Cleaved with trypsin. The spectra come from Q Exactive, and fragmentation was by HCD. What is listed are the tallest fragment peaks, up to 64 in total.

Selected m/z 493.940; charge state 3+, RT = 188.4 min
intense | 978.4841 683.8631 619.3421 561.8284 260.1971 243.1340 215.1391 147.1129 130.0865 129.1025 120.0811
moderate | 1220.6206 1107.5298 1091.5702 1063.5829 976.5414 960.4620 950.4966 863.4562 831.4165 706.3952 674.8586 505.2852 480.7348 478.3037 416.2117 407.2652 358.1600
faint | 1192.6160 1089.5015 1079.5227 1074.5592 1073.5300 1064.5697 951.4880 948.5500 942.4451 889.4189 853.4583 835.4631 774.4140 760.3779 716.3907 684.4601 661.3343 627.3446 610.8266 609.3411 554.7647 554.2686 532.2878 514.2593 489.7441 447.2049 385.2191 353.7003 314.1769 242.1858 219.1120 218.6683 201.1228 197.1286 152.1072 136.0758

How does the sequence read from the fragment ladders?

The neutral mass calculated from the precursor m/z 493.940 and charge 3+ is 1478.798 Da.

y ladder, starting at 19.018 for water plus a proton, read from the C-terminus:
y1 147.1129: +128.0951 = K
y2 260.1971: +113.0842 = L/I
y3 407.2652: +147.0681 = F
y4 478.3037: +71.0385 = A
y5 609.3411: +131.0374 = M
y6 706.3952: +97.0541 = P
y7 853.4583: +147.0631 = F
Delta (MH+ - last y): 626.35 = residues not identified by this step

Stepping through the b ions from the N-terminus, beginning from a proton (1.007):
b2 243.1340: +242.1267 = a gap consistent with E + L/I, or K + N
b3 358.1600: +115.0260 = D
b5 627.3446: +269.1846 = a gap consistent with L/I + R
b6 774.4140: +147.0694 = F
b ion 1220.6206: +446.2066 = residues not identified by this step
End of the b ladder to MH+ - H2O: 241.17 = a gap consistent with K + L/I

The steps fix {242.1267}D{269.1846}FPMAFLK, where a mass stands for residues that they leave open. L is written for L/I.

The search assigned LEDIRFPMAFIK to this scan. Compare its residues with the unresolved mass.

Gap 242.1267 -> LE (242.127)
Gap 269.1846 -> IR (269.185)
Its calculated mass is 1478.796 Da, and the precursor gives 1478.798.

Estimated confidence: 99%
Fragment matches:
- y(1), 147.1129
- y(2), 260.1971
- y(3), 407.2652
- y(4), 478.3037
- y(5), 609.3411
- y(6), 706.3952
- y(6)²⁺, 353.7003
- y(7), 853.4583
- y(8)²⁺, 505.2852
- y(9)²⁺, 561.8284
- y(10)²⁺, 619.3421
- y(11)²⁺, 683.8631
- b(2), 243.1340
- b(3), 358.1600
- b(5), 627.3446
- b(5)²⁺, 314.1769
- b(6), 774.4140
- b(10), 1220.6206
- y(1)-H2O, 129.1025
- y(1)-NH3, 130.0865
- y(2)-H2O, 242.1858
- y(10)-NH3²⁺, 610.8266
- y(11)-H2O²⁺, 674.8586
- a(2), 215.1391
- a(10), 1192.6160
- internal AF, 219.1120
- internal DIR, 385.2191
- internal FPMA, 447.2049
- internal EDIR, 514.2593
- internal DIRF, 532.2878
- F immonium, 120.0811